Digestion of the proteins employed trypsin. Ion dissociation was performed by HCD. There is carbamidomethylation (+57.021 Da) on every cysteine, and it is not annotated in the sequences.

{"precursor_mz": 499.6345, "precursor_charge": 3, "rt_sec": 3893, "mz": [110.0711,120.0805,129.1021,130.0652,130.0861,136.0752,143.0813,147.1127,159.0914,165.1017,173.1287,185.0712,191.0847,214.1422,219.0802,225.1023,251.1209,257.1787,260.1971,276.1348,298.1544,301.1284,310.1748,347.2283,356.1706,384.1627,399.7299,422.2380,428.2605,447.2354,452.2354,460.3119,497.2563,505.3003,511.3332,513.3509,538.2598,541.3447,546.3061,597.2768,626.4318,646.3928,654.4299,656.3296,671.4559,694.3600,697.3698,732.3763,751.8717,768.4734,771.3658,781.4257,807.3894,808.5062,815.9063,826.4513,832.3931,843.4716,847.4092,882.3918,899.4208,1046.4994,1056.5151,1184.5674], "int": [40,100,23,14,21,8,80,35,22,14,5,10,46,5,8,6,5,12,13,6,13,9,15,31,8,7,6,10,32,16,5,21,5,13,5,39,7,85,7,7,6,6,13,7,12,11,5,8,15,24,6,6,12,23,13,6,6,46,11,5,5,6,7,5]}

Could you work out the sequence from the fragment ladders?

Precursor at m/z 499.6345 and 3+, hence neutral mass 1495.882 Da.

The y series is read from the C-terminus and starts from water plus a proton (19.018):
y1 147.1127: +128.0949 = K
y2 260.1971: +113.0844 = L/I
y3 347.2283: +87.0312 = S
y4 460.3119: +113.0836 = L/I
y5 646.3928: +186.0809 = W
y? 843.4716: +197.0788 = a gap that this step does not resolve
Spacing between the final y ion and MH+: 653.42 = a gap that this step does not resolve

b ladder from the N-terminus, baseline proton = 1.007:
b? 428.2605: +427.2532 = a gap that this step does not resolve
b? 541.3447: +113.0842 = L/I
b? 654.4299: +113.0852 = L/I
b? 768.4734: +114.0435 = N

From b 768.4734, y 646.3928 and the neutral mass: 83.03 = T(-18.01)

The steps fix {427.2532}LLNT[Dehydrated]WLSLK, where a mass stands for residues that they leave open. L = Leu or Ile.

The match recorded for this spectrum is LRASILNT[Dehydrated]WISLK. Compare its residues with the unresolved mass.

Gap 427.2532 -> LRAS (427.254)
The peptide's calculated mass is 1495.887 Da.

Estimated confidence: good
Fragment annotation: y1 (147.11), y2 (260.20), y3 (347.23), y4 (460.31), y5 (646.39), y7 (843.47), y7²⁺ (422.24), b4 (428.26), b5 (541.34), b6 (654.43), b7 (768.47), y1-H2O (129.10), y1-NH3 (130.09), y7-NH3 (826.45), a5 (513.35), a6 (626.43), imm. W (159.09)